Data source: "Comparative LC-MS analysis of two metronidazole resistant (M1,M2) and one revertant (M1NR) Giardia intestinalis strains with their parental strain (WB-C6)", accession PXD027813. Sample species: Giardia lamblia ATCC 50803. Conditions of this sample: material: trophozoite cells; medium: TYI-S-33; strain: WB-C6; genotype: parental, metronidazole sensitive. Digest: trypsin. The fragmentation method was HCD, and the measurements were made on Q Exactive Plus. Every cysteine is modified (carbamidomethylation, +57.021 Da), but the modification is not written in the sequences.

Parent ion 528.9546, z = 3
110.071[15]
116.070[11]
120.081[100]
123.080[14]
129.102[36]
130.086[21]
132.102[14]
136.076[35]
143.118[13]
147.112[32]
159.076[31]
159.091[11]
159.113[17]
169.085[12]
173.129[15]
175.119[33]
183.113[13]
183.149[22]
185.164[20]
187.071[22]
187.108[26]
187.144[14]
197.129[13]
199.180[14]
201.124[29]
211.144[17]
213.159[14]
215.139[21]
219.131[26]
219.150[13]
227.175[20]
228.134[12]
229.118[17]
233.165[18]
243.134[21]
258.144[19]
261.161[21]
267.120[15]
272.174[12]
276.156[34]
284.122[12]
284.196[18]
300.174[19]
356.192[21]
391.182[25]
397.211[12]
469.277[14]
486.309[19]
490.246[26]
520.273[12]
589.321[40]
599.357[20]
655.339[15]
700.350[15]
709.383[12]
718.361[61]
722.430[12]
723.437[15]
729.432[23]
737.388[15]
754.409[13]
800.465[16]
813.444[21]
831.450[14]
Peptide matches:
  LNQIGEVIEVVDEK 99%
Modified residues: none
Monoisotopic mass: 1583.8407 Da
Error: +0.8 ppm
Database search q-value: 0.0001
Source protein: Qc-SNARE 1 (GL50803_005927, A0A644EZU0)
Residues: 224-237
Species: Giardia intestinalis
Order taken from the database: L1-N2, G5-E6
Interpreted peaks: y6 718.36 | y5 589.32 | y1-H2O 129.10 | y2 276.16 | y1 147.11 | y4 490.25 | y3 391.18 | y7-H2O 813.44 | y1-NH3 130.09 | b3 356.19 | y2-H2O 258.14 | b6 655.34 | b7-NH3 737.39 | y6-H2O 700.35 | y7 831.45 | b4 469.28 | b7 754.41 | b2 228.13